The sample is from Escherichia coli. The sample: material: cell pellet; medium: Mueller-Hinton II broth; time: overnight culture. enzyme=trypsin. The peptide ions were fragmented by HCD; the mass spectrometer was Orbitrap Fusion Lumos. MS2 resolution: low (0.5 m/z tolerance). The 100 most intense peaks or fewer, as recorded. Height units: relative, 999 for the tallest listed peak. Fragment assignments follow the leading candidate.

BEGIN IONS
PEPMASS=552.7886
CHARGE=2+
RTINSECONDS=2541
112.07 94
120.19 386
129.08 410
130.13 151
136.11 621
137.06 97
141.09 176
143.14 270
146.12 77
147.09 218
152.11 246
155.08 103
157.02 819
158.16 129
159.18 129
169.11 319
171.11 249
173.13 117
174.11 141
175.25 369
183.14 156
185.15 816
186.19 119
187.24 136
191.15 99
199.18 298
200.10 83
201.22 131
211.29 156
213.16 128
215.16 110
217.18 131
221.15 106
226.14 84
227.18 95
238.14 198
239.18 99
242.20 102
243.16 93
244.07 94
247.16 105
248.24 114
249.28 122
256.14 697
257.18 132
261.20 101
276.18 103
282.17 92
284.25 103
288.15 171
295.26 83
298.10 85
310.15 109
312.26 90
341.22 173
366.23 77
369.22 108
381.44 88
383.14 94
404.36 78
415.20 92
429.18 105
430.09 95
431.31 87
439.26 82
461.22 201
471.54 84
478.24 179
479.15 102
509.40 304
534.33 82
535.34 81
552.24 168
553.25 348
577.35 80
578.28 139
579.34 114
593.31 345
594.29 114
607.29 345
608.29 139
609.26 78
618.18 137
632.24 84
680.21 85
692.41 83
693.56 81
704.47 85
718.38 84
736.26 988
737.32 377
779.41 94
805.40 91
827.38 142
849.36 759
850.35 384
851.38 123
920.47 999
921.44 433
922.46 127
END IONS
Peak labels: {"157.02": "a2 or y1-H2O", "175.25": "y1", "185.15": "b2", "238.14": "b3-H2O", "256.14": "b3", "288.15": "y2", "369.22": "b4", "478.24": "y3", "509.40": "y8^2+", "607.29": "y4", "608.29": "y4 isotope", "736.26": "y5", "737.32": "y5 isotope", "849.36": "y6", "850.35": "y6 isotope", "920.47": "y7", "921.44": "y7 isotope"}
Peptide call: SPAIEEW(kyn)LR
Assignment confidence: probable
Modified residues: oxidation to kynurenine on W7; Calculated mass: 1103.5611 Da; Precursor error: +1.4 ppm; Share of listed intensity explained: 41%; Backbone bonds with an ion: 8 of 8; Source protein: Glutaredoxin 2 (grxB, P0AC61); Protein positions: 83-91; Order not fixed by the main ion series: none